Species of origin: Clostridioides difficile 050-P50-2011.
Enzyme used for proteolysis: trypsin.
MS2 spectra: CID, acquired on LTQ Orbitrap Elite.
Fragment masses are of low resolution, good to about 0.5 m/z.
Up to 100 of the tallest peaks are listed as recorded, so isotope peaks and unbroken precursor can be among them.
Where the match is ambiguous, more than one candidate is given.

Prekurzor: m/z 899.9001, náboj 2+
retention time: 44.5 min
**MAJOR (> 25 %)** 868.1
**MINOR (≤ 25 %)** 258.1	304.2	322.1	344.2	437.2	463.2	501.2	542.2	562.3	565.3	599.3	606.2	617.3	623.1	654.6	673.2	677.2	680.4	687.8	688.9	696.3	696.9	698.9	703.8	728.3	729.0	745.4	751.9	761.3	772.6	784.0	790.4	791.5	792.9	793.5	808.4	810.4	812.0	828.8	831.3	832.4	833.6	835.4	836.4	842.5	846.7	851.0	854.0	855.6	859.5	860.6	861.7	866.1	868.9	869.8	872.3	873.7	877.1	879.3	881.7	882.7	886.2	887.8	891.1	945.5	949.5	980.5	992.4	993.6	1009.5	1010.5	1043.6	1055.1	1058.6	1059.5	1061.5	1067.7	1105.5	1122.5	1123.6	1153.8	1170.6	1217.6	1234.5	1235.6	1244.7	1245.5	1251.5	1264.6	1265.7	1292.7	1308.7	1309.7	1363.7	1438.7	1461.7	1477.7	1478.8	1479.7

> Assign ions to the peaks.
y2 +M[+15.9949]R = 322.1, y4 +KD = 565.3, y5 +D = 680.4, y8 +NSQ = 1009.5, y9 +L = 1122.5, y11 +GE = 1308.7, y12++ +F = 728.3, y13++ +E = 792.9, y14++ +V = 842.5, b3 +DVE = 344.2, b6 +FGE = 677.2, b13 = 1477.7, y6-NH3 = 791.5, precursor-H2O++ = 891.1, y8 13C = 1010.5, y9 13C = 1123.6, y11 13C = 1309.7, b13 13C = 1478.8

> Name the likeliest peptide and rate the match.
DVEFGELNSQDKDM[+15.9949]R
Estimated probability: 0.99
Runners-up: none close

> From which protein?
Leucine--tRNA ligase (leuS, Q182K8), residues 634 to 648.

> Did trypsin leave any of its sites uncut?
Missed cleavage count: 1; located after K12.